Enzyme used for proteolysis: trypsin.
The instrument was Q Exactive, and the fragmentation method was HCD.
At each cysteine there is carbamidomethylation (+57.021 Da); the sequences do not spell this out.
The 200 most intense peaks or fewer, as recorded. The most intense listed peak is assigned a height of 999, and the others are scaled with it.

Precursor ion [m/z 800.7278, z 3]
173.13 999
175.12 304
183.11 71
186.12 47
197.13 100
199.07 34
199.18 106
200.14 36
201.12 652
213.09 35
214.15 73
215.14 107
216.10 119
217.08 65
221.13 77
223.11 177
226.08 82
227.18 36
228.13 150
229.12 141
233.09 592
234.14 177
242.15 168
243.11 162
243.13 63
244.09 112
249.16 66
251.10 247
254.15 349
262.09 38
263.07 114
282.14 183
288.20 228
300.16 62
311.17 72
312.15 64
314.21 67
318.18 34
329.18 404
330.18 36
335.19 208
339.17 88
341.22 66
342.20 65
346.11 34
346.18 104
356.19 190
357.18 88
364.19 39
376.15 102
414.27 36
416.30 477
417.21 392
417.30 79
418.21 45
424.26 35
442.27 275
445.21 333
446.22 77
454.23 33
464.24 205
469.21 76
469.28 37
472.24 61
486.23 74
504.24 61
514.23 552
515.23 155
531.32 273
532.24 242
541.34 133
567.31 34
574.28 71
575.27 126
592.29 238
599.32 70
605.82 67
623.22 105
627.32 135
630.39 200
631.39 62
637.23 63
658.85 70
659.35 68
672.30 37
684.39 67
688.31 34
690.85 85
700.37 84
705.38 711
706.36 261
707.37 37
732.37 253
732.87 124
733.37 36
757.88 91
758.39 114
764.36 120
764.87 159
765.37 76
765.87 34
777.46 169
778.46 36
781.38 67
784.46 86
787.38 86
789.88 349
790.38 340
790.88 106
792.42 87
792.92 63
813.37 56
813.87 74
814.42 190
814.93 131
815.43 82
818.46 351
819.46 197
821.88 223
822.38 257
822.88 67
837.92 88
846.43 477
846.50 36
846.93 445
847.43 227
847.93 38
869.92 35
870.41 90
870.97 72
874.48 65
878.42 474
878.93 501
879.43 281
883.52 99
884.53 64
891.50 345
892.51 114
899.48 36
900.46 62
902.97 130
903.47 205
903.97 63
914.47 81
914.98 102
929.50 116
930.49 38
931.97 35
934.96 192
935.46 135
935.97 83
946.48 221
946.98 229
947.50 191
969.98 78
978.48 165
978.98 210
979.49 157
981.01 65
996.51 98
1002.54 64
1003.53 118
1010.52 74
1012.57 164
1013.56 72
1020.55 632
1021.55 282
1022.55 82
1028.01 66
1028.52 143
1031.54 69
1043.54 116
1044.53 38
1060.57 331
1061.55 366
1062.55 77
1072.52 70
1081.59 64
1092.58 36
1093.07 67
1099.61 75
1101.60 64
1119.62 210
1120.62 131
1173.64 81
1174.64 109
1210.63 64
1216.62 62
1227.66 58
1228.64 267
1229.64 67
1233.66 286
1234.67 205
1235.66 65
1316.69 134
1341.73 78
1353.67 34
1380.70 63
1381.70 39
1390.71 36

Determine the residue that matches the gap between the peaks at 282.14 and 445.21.
The gap amounts to 163.07; the matching residue is tyrosine (Y) at residue mass 163.06.

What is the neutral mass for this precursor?
2399.162 Da, calculated as (m/z − 1.00728) × 3.

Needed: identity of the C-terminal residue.
R = arginine.

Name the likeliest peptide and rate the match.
{"[Gln->pyro-Glu]-QGIYSILDM[Oxidation]M[Oxidation]NVENFVDKLR": 0.99}

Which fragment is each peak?
  1020.55 y8
  514.23 b5-H2O
  878.93 y14(2+) M+1
  416.30 y3
  846.43 y14-CH4SO(2+)
  878.42 y14(2+)
  846.93 y14-CH4SO(2+) M+1
  417.21 a4
  254.15 a3
  789.88 y13-CH4SO(2+)
  891.50 y7
  790.38 y13-CH4SO(2+) M+1
  445.21 b4
  175.12 y1
  1233.66 y10
  1021.55 y8 M+1
  879.43 y14(2+) M+2
  531.32 y4
  822.38 y13(2+) M+1
  732.37 y12-CH4SO(2+)
  532.24 b5
  946.98 y16-CH4SO(2+) M+1
  288.20 y2
  847.43 y14-CH4SO(2+) M+2
  821.88 y13(2+)
  946.48 y16-CH4SO(2+)
  1119.62 y9
  978.98 y16(2+) M+1
  1234.67 y10 M+1
  903.47 y15-CH4SO(2+) M+1
  630.39 y5
  934.96 y15(2+)
  282.14 b3
  777.46 y6
  978.48 y16(2+)
  764.87 y12(2+) M+1
  979.49 y16(2+) M+2
  515.23 b5-H2O M+1
  935.46 y15(2+) M+1
  627.32 b6-H2O
  1316.69 y11-CH4SO
  1120.62 y9 M+1
  902.97 y15-CH4SO(2+)
  732.87 y12-CH4SO(2+) M+1
  764.36 y12(2+)
  1003.53 y8-NH3
  892.51 y7 M+1
  790.88 y13-CH4SO(2+) M+2
  346.18 internal IYS-H2O
  376.15 internal LDM[Oxidation]
  690.85 y11(2+)
  935.97 y15(2+) M+2
  1022.55 y8 M+2
  417.30 y3 M+1
  765.37 y12(2+) M+2
  813.87 y13-NH3(2+) M+1
  658.85 y11-CH4SO(2+)
  659.35 y11-CH4SO(2+) M+1
  822.88 y13(2+) M+2
  314.21 internal SIL
  1235.66 y10 M+2
  342.20 internal ILD
  874.48 y7-NH3
  1101.60 y9-H2O
  1002.54 y8-H2O
  903.97 y15-CH4SO(2+) M+2
  1380.70 y11
  1216.62 y10-NH3
  631.39 y5 M+1
  504.24 a5
  813.37 y13-NH3(2+)
  418.21 a4 M+1
  1381.70 y11 M+1
  364.19 internal IYS
  847.93 y14-CH4SO(2+) M+3
  733.37 y12-CH4SO(2+) M+2
  200.14 y3-NH3(2+)
  869.92 y14-NH3(2+)
  765.87 y12(2+) M+3